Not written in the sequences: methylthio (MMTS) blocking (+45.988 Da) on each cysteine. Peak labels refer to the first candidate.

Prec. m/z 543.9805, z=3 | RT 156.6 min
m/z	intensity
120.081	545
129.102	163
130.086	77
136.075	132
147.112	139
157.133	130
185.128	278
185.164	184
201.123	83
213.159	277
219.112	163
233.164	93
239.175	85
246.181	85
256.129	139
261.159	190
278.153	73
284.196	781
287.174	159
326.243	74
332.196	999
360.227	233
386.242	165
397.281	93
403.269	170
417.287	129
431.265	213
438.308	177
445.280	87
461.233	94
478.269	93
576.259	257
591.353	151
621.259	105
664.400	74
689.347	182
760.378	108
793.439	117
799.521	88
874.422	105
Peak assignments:
147.112: y1+ +K
278.153: y2+ +M
478.269: y4+ +SI
591.353: y5+ +L
438.308: b4+
664.400: b6+ +PE
793.439: b7+ +E
129.102: y1-H2O+
130.086: y1-NH3+
287.174: y5-H2O++
360.227: int FVL
120.081: F immonium
Possible peptides:
1) KPIVPEEFVLSIMK	99%
Mods: none | Chemical formula: C77H128N16O20S | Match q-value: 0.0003 | Protein: tRNA acetyltransferase TAN1 (TAN1, P53072) | Location: 130-143 | Protein's organism: Saccharomyces cerevisiae | Order not fixed by the main ion series: K1-V4, P5-E6, F8-V9, S11-I12

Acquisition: Source organism: Saccharomyces cerevisiae. Conditions of this sample: material: whole cell lysate, affinity pulldown eluate; medium: YPD; time: mid-exponential phase. The proteins were cleaved with trypsin. The experiment used Q Exactive as its mass spectrometer.